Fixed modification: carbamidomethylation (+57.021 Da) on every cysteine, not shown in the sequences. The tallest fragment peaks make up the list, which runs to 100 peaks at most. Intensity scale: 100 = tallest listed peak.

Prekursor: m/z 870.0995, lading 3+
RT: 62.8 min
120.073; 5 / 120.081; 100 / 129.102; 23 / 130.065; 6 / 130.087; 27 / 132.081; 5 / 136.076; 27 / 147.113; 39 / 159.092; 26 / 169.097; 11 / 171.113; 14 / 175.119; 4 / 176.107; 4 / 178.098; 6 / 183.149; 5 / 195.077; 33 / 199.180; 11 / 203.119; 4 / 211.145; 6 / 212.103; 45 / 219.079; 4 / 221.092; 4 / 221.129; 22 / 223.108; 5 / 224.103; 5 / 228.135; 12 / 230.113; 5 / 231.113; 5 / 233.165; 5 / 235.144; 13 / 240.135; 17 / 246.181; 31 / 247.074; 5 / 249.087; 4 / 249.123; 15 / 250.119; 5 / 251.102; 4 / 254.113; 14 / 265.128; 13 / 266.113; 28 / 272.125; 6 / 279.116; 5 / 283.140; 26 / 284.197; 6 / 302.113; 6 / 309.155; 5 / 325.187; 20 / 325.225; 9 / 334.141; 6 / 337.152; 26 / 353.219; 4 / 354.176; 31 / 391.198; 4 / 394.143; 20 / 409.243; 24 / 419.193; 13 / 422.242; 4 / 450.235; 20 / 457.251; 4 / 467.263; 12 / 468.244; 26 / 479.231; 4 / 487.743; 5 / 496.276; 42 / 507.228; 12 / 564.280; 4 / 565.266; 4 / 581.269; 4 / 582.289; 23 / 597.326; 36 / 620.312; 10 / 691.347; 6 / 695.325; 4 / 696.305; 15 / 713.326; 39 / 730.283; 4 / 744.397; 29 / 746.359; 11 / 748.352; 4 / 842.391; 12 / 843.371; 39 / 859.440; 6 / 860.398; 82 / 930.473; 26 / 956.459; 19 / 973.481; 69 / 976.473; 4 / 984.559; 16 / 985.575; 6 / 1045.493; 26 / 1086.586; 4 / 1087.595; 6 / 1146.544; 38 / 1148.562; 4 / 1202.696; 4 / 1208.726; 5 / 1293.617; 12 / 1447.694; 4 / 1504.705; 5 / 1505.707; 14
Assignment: NPAAIDMFIIGATFTDWFTSYVK
Estimated confidence: high
Chemical formula: C124H178N26O34S; Calculated mass: 2607.2719 Da; Mass error: +1.8 ppm; Matched intensity: 81%; Protein: F-box only protein 3 (FBXO3, Q9UK99); Neutral mass: 2607.277 Da; Stretches of unproven order: N1-P2, I10-T13
Assigned peaks: imm F = 120.081; b8 = 860.398; b9 = 973.481; b2 = 212.103; y4 = 496.276; b7 = 713.326; b8-NH3 = 843.371; y1 = 147.113; y9 = 1146.544; y5 = 597.326; b2-NH3 = 195.077; y2 = 246.181; b4 = 354.176; y6 = 744.397; b3-NH3 = 266.113; y1-NH3 = 130.087; imm Y = 136.076; PAAID internal = 468.244; y7 = 930.473; y8 = 1045.493; b4-NH3 = 337.152; imm W = 159.092; b3 = 283.140; y3 = 409.243; b6 = 582.289; y1-H2O = 129.102; TF-CO internal = 221.129; b5-NH3 = 450.235; DMF internal = 394.143; b9-NH3 = 956.459; PAA internal = 240.135; b7-NH3 = 696.305; TF internal = 249.123; y13-NH3 = 1505.707; IG internal = 171.113; b3-H2O = 265.128; b5 = 467.263; b8-H2O = 842.391; y10 = 1293.617; IDMF internal = 507.228; PA internal = 169.097; IIG internal = 284.197; DW internal = 302.113; y13-H2O = 1504.705; GAT internal = 230.113; DM internal = 247.074; SY-CO internal = 223.108; MF internal = 279.116; TF-H2O internal = 231.113; b7-H2O = 695.325; b6-H2O = 564.280; DM-CO internal = 219.079; SY internal = 251.102; PAAI internal = 353.219; y12-H2O = 1447.694; b6-NH3 = 565.266

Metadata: In terms of species, the sample is from Homo sapiens. The proteins were cleaved with trypsin. Fragmentation | HCD.